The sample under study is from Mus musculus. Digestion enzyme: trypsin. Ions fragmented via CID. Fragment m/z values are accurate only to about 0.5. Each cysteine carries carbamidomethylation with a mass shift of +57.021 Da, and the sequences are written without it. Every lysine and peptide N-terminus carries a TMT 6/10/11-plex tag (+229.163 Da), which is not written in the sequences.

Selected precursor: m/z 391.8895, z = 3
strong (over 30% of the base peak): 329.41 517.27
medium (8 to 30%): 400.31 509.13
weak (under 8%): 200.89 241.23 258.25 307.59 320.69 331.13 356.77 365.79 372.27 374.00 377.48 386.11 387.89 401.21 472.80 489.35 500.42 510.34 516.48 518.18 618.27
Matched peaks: 329.41 -> y(6) 2+ | 331.13 -> b(1) | 387.89 -> b(5) 2+ | 400.31 -> y(4) | 401.21 -> y(4) isotope | 489.35 -> a(3) | 500.42 -> b(8) 2+ | 517.27 -> b(3) | 518.18 -> b(3) isotope | 618.27 -> b(4)
Possible sequences:
1. TGETRPAGR | 95%
Modified residues: only the fixed ones
Intensity explained: 80%
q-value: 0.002
Measured neutral mass: 1172.647 Da
Residues the ladder does not order: G2-E3, P6-G8